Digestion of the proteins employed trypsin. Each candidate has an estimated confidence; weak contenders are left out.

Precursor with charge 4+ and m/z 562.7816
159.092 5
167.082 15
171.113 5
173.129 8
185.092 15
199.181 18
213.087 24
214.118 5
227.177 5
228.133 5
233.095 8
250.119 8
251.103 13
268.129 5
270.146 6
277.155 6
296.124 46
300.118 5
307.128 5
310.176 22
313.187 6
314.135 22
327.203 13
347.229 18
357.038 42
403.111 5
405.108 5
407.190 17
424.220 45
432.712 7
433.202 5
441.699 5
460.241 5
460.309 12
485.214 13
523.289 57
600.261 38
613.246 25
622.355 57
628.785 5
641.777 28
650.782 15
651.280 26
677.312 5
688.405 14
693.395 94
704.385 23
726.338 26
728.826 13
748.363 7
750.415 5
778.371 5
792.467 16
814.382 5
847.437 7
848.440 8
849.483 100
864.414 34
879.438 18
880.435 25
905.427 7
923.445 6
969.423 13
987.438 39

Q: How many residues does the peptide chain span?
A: Length: 21 residues.

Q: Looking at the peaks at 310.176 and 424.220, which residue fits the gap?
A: Taking the difference yields 114.044, in agreement with asparagine (N), residue mass 114.043.

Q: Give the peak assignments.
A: 310.176 -> y2 +YK; 424.220 -> y3 +N; 523.289 -> y4 +V; 622.355 -> y5 +V; 693.395 -> y6 +A; 792.467 -> y7 +V; 849.483 -> y8 +G; 613.246 -> b5; 307.128 -> b5²⁺; 726.338 -> b6 +I; 407.190 -> b7²⁺ +S; 987.438 -> b9 +SS; 600.261 -> b11²⁺ +PD; 650.782 -> b12²⁺ +T; 728.826 -> b14²⁺ +VG; 778.371 -> b15²⁺ +V; 441.699 -> b8-H2O²⁺; 969.423 -> b9-H2O; 485.214 -> b9-H2O²⁺; 641.777 -> b12-H2O²⁺; 167.082 -> internal-SP-H2O; 171.113 -> internal-VA; 185.092 -> internal-SP; 213.087 -> internal-PD; 214.118 -> internal-VN; 228.133 -> internal-GVA; 296.124 -> internal-PDT-H2O; 300.118 -> internal-SPD; 313.187 -> internal-VVN; 314.135 -> internal-PDT; 327.203 -> internal-VGVA

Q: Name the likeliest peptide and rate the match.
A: {"M(+15.99)RHGDISSSPDTVGVAVVNYK": "confident, 99%"}

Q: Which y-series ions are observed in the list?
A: y2, y3, y4, y5, y6, y7 and y8.